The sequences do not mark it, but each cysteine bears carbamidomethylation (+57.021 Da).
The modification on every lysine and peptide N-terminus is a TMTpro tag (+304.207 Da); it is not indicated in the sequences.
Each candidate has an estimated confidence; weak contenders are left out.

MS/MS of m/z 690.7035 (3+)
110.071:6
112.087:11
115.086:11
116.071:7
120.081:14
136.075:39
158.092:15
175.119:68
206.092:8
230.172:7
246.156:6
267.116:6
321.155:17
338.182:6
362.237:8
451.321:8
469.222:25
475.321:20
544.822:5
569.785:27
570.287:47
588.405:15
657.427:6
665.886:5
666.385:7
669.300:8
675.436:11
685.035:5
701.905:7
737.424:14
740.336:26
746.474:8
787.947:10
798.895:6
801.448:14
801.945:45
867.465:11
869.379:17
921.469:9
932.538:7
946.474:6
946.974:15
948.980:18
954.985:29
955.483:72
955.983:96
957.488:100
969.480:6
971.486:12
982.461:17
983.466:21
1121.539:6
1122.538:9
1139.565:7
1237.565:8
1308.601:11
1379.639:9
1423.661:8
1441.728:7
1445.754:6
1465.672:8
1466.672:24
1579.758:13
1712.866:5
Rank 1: GIISAADRLEAAEMYR
ID confidence: 99%
Molecular formula: C83[13C]7H149N23[15N]2O28S; Mass error: -0.6 ppm; Bond coverage: 13 of 15; Taxon: Homo sapiens; Observed mass: 2069.089 Da; Order not fixed by the main ion series: A6-D7, A12-E13
Interpreted peaks:
112.087,immonium R-NH3
136.075,immonium Y
158.092,y(1)-NH3
175.119,y(1)
321.155,y(2)-NH3
338.182,y(2)
362.237,b(1)
469.222,y(3)
475.321,b(2)
544.822,b(8) 2+
569.785,y(9) 2+
588.405,b(3)
657.427,b(4)-H2O
665.886,b(10) 2+
666.385,b(10) 2+ iso1
669.300,y(5)
675.436,b(4)
685.035,prec-NH3 3+
740.336,y(6)
746.474,b(5)
801.448,b(13) 2+
869.379,y(7)
932.538,b(7)
982.461,y(8)
983.466,y(8) iso1
1121.539,y(9)-NH3
1465.672,y(13)-NH3

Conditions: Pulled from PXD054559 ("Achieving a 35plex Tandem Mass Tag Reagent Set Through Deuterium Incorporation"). The sample was prepared from Homo sapiens. Experimental condition: material: cells. Proteins were cut into peptides with trypsin. The data were collected using HCD fragmentation.